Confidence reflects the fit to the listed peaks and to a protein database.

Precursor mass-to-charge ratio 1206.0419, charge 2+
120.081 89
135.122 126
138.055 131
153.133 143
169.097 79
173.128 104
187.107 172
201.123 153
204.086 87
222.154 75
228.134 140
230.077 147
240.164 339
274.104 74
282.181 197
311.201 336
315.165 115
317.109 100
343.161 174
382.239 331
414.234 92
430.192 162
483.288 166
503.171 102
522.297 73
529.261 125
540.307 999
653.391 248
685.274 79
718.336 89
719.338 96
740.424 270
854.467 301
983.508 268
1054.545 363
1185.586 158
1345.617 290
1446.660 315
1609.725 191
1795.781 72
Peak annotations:
y6 540.31
y11 1054.55
y2 240.16
y3 311.20
y4 382.24
y14 1446.66
y9 854.47
y13 1345.62
y8 740.42
y10 983.51
y7 653.39
b3-H2O 282.18
y15 1609.73
internal IND 343.16
b2 187.11
y5 483.29
internal SIND 430.19
y12 1185.59
internal SI 201.12
internal ND 230.08
y1 153.13
internal IN 228.13
y1-H2O 135.12
b5 529.26
internal SIN 315.17
internal SI-CO 173.13
internal NDS 317.11
b4 414.23
b2-H2O 169.10
y2-H2O 222.15
internal SGE 274.10
y6-H2O 522.30
y17 1795.78
Putative IDs:
  VSINDSGEYTC(cam)MAENSIGTAASK(+6), 99%
Modified residues: carbamidomethylation on C11 and a heavy SILAC label on K23
Molecular formula: C91[13C]6H157N27O40S2
Mass error: -1.3 ppm
Explained intensity: 91%
Protein's organism: Mus musculus
Observed mass: 2410.069 Da

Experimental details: The sample is from Mus musculus. Experimental condition: treatment: pulsed SILAC heavy lysine diet. Enzyme used for proteolysis: trypsin. Fragmentation | HCD.